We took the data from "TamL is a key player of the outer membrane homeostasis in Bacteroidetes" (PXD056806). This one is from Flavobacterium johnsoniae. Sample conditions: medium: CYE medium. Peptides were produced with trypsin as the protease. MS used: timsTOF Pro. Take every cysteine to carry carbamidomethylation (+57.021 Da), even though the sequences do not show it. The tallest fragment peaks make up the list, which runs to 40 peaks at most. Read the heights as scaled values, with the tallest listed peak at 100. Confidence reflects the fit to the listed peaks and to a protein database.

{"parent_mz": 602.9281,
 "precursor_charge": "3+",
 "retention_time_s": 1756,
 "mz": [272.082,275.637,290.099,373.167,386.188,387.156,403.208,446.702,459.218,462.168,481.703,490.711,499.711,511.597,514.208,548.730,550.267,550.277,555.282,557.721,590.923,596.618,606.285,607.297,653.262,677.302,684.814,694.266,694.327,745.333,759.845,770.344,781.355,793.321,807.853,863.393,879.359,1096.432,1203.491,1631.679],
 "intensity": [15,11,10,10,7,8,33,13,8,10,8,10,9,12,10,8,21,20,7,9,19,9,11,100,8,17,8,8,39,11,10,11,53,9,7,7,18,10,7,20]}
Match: SSDMKEGGSFSSGFGNGR (90%)
Mods: none; Molecular formula: C73H111N23O29S; Theoretical neutral mass: 1805.7639 Da; Share of listed intensity explained: 55%; Bond coverage: 7 of 17; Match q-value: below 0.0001; Species: Flavobacterium johnsoniae; Neutral mass: 1805.762 Da; Order taken from the database: S1-D3, M4-S9, G15-R18
Assigned peaks:
ion	m/z
y5++	275.64
b3	290.10
y4	403.21
y10-NH3++	499.71
y5	550.28
y6	607.30
y7-NH3	677.30
y14-H2O++	684.81
b14-NH3++	694.27
y7	694.33
y8	781.36
y16-H2O++	807.85
b9	879.36
b11-NH3	1096.43